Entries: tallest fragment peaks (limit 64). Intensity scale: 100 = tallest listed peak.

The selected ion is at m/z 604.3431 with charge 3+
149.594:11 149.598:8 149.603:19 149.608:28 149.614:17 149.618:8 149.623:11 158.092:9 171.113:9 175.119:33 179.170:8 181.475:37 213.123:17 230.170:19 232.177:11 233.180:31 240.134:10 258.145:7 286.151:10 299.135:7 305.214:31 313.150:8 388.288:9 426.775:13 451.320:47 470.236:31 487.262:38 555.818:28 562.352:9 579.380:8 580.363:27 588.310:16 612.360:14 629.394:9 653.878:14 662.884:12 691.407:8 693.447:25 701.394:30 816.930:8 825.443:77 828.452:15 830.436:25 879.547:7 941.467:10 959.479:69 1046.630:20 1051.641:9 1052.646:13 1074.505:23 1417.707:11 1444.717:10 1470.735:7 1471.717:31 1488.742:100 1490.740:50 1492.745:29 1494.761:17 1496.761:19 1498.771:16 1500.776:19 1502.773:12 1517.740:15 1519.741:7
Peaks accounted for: 175.119 = y1 +R; 487.262 = y4 +PSQ; 588.310 = y5 +T; 701.394 = y6 +L; 830.436 = y7 +E; 959.479 = y8 +E; 1074.505 = y9 +D; 426.775 = b2(2+) +(tmtpro)-K(tmtpro)D; 555.818 = b4(2+) +EE; 612.360 = b5(2+) +L; 662.884 = b6(2+) +T; 158.092 = y1-NH3; 286.151 = y2-NH3; 470.236 = y4-NH3; 941.467 = y8-H2O; 653.878 = b6-H2O(2+); 313.150 = int(PSQ); 305.214 = cleaved tag
First choice: (tmtpro)-K(tmtpro)DEELTPSQR - very high
Calculated monoisotopic mass: 1810.0082 Da | Error: -0.4 ppm | Matched intensity: 32% | Cleavages seen: 7 of 9 | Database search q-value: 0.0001 | Source protein: Membrane-bound glycerophospholipid O-acyltransferase 2 (Mboat2, Q8R3I2) | Order not shown by the fragments: P7-Q9

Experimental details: The study's record names Homo sapiens and Mus musculus. Sample details: run type: fraction series; material: hippocampus; tmt channels: wild type and Crbn knockout mice (4 each); fraction: 14. Peptides were produced with trypsin as the protease. The fragmentation method was HCD, and the measurements were made on Orbitrap Eclipse.